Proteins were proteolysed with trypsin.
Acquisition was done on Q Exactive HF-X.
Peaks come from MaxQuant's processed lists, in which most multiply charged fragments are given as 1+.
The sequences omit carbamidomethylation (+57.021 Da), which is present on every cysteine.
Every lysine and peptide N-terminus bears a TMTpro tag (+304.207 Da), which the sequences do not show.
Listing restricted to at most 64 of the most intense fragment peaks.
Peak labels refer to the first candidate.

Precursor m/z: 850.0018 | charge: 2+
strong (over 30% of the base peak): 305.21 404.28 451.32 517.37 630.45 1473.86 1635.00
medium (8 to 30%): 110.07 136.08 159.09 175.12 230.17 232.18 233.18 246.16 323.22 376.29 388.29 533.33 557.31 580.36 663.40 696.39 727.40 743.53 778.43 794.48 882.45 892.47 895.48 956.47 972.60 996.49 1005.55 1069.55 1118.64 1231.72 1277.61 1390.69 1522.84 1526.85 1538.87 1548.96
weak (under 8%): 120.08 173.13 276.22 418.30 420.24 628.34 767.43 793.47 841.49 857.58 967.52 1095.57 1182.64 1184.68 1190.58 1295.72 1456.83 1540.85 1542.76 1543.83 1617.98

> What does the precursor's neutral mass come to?
1697.989 Da [(m/z − 1.00728) × 2].

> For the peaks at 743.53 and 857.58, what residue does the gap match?
Taking the difference yields 114.05, in agreement with asparagine (N), residue mass 114.04.

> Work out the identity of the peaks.
cleaved tag 305.21
a1 376.29
b1 404.28
y1 451.32
b2 517.37
y2 580.36
b3 630.45
y3-64 663.40
y3 727.40
b4 743.53
y4-64 778.43
p-17^2 841.49
b5 857.58
y5-64 892.47
y5 956.47
b6 972.60
y6-64 1005.55
y6 1069.55
y7-64 1118.64
y7 1182.64
b8-64 1184.68
y8-64 1231.72
y8 1295.72

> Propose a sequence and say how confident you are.
* VLLLNDM(+15.99)EK 0.99

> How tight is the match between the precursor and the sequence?
Theoretical m/z = 850.0014, thus error = +0.4 ppm.

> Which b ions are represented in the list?
b1, b2, b3, b4, b5 and b6.

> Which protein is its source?
Glycogen debranching enzyme (AGL, A0A9F2NVA4), residues 9 to 17.